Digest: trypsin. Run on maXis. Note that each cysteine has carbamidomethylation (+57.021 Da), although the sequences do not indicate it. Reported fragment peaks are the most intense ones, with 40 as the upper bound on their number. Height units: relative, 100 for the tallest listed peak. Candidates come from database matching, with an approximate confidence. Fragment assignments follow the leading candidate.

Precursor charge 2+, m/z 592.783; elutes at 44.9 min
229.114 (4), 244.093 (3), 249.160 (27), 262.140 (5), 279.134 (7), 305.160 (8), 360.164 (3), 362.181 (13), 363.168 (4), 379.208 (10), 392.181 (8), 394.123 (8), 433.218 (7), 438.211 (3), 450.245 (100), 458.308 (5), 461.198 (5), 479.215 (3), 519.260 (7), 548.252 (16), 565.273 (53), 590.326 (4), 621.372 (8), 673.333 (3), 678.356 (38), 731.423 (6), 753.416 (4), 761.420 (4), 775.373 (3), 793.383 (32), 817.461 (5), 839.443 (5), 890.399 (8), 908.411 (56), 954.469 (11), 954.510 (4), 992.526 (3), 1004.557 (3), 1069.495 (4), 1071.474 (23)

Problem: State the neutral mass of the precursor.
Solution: Mass (neutral) 1183.551 Da, computed as (m/z − 1.00728) × 2.

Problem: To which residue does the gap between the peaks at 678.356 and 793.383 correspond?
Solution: A difference of 115.027 is observed; it matches aspartate (D), residue mass 115.027.

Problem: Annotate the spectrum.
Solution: 379.208: y3, 450.245: y4, 565.273: y5, 678.356: y6, 793.383: y7, 908.411: y8, 1071.474: y9, 392.181: b3, 305.160: y2-NH3, 362.181: y3-NH3, 433.218: y4-NH3, 775.373: y7-H2O, 890.399: y8-H2O, 249.160: a2, 244.093: internal N(+0.98)AG, 394.123: internal YDD

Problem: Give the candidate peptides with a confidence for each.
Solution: LYDDLN(+0.98)AGFR, probability 99%

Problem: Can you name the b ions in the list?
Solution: b3.